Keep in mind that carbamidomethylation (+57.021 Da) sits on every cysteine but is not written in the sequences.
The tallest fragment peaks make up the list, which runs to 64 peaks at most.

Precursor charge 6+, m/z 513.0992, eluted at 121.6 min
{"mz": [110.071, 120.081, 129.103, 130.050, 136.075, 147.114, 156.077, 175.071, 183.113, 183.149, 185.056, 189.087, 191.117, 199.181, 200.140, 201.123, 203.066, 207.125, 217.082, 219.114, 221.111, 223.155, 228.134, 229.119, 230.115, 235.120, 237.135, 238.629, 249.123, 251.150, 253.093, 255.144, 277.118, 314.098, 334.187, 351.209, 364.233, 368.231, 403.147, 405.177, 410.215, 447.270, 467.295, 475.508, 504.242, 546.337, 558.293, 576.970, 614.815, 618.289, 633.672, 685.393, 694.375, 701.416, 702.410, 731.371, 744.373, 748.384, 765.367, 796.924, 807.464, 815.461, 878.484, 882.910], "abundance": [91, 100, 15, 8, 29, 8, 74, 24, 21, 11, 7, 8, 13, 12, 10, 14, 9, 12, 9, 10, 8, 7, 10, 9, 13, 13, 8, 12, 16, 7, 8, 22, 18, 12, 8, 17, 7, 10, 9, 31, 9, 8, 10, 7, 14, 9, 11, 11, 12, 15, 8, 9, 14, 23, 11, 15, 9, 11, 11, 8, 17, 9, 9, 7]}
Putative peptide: FEQVNLLDSEAVHHLIHDFQPHVIVH (confidence 99%)
Mods: none; Theoretical neutral mass: 3072.5570 Da; Error: -1.8 ppm; Share of listed intensity explained: 69%; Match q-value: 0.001; Taxon: Mus musculus; Termini: one end was not made by the enzyme
Peaks accounted for: 120.081 is F immonium; 110.071 is H immonium; 156.077 is y1; 405.177 is b3; 175.071 is internal DS-CO; 701.416 is y6; 255.144 is y2; 277.118 is b2; 351.209 is y6²⁺; 249.123 is a2; 618.289 is b5; 731.371 is b6; 201.123 is internal LD-CO; 504.242 is b4; 235.120 is internal PH; 614.815 is y10²⁺; 207.125 is internal PH-CO; 576.970 is y14³⁺; 200.140 is internal QV-CO; 368.231 is y3; 228.134 is internal QV; 467.295 is y4; 203.066 is internal DS; 410.215 is y10³⁺; 229.119 is internal LD; 546.337 is internal PHVIV; 403.147 is internal DSEA; 217.082 is internal SE; 237.135 is y2-H2O; 189.087 is internal SE-CO; 447.270 is internal PHVI; 633.672 is y16³⁺; 334.187 is internal PHV; 253.093 is internal HD; 251.150 is internal HL; 364.233 is internal HLI; 185.056 is internal DS-H2O; 223.155 is internal HL-CO

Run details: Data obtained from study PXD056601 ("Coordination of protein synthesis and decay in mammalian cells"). The sample material stems from Mus musculus. Protein digestion was performed with trypsin. Instrument: Orbitrap Exploris 480; fragmentation: HCD.